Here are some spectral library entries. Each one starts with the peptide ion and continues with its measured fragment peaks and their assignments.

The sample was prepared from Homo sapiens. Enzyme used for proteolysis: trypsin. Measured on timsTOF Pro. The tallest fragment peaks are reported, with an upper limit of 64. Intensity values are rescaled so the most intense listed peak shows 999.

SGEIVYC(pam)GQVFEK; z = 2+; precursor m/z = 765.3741
274.103 303 b3
288.204 72
303.113 64
359.192 91 a4
360.139 107
369.178 58 b4-H2O
371.179 58
387.189 331 b4
399.174 149
417.183 128
423.223 93 y3
441.216 56 y7++
458.262 85 a5
474.216 58
479.225 81
486.261 122 b5
522.293 142 y4
527.287 148
531.325 89
545.243 81
545.303 63
568.223 62
584.253 197
585.255 234
602.258 79
611.348 56
622.267 55
623.270 57
623.305 101
628.379 999
630.832 92
635.331 90
643.336 70
643.835 89
644.341 132
649.321 90 b6
697.336 79
700.339 56
706.799 56
707.373 211 y6
716.352 76
721.306 71
756.425 303
757.439 175
767.364 72
813.457 594
814.461 657
881.420 467 y7
901.424 56
904.474 150
926.544 181
964.471 66
983.565 420
984.566 455
1003.539 117
1044.481 679 y8
1111.624 107
1112.621 180
1132.584 150
1143.549 326 y9
1203.623 94
1256.642 60 y10
1259.662 75
1302.685 62
Estimated confidence: 99%

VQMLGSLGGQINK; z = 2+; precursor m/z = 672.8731
228.137 131 b2
355.167 61
359.175 96 b3
371.157 90
412.194 51
425.203 51
426.254 62
472.262 72 b4
474.270 52
477.230 120
499.242 70
530.274 263
530.772 824
542.250 51
556.323 80
559.320 83 y5
561.318 51
577.816 50
585.321 52
587.317 358
590.314 151
592.325 54
598.288 50
599.323 55 y6-NH3
602.353 84
613.330 133
616.345 303 y6
617.307 60
617.341 146
677.370 169
689.380 61
690.386 133
698.412 53
726.368 98
726.420 52
729.433 188 y7
748.398 143
790.380 72
804.402 53
804.451 51
805.419 58
816.453 179 y8
820.440 53
859.438 53
861.427 154
862.435 259
873.478 999 y9
905.479 52
946.547 55
962.482 73
963.481 179
973.455 75
974.474 68
984.483 63
986.570 350 y10
990.503 144
1001.458 54
1059.530 185
1060.533 852
1063.555 52
1117.605 533 y11
1131.551 61
1133.535 78
1173.629 61
Estimated confidence: 99%

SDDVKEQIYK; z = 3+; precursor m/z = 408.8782
240.103 213
240.135 281
270.120 312
283.163 418
285.163 312
290.149 548
310.177 460 y2
317.606 254
328.153 330
331.705 334
347.205 310
371.196 258
373.177 209
383.207 213
383.225 236
401.216 336
405.212 281
418.248 841
423.263 624 y3
424.191 217
425.251 209
429.745 226
454.268 271 y7++
458.746 345
471.745 972
482.265 254
500.271 498
503.267 226 y8-NH3++
503.295 215
506.262 375
506.283 230
511.783 299 y8++
520.276 617
534.299 363 y4-NH3
548.245 224
548.281 261
560.793 275
565.313 802
568.264 250
569.292 297 y9++
576.282 310
577.257 230
600.299 226
604.289 304
653.331 238
661.302 999
668.371 248
673.317 300
680.340 505
680.366 667 y5
681.332 431
681.355 277
682.361 314
689.331 260
690.349 269
702.347 224
713.369 281
715.322 517
728.376 289
768.359 236
769.360 250
807.407 213
808.455 929 y6
925.449 244
Estimated confidence: 99%

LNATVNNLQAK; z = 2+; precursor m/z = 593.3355
228.136 132 b2
229.101 70
275.174 84
279.123 80
297.160 168
329.186 104 y3-NH3
332.195 203
335.148 141
337.187 80
346.210 100 y3
355.199 69
365.187 249
382.212 177 b4-H2O
386.207 89
406.223 183
434.218 171
435.219 178
459.295 191 y4
463.234 97
520.255 162
521.259 229
536.271 249
538.261 84
542.287 94
565.258 253
569.302 97
573.337 236 y5
577.780 80
584.278 275
584.823 72 parent-NH3++
619.323 181
636.329 155
653.326 95
664.323 125
665.329 202
670.355 123 y6-NH3
687.378 918 y6
721.345 317
722.347 392
724.365 123
741.389 112
750.366 141
751.367 228
786.448 743 y7
850.437 82
852.382 101
853.386 181
870.470 88 y8-NH3
874.467 135
887.495 999 y8
906.452 85
907.460 393
909.402 82
910.410 111
941.517 156 y9-NH3
958.533 581 y9
975.486 102
985.488 74
1018.480 111
1035.516 171
1038.474 126
1039.461 88
1072.573 205 y10
1083.549 80
Estimated confidence: 99%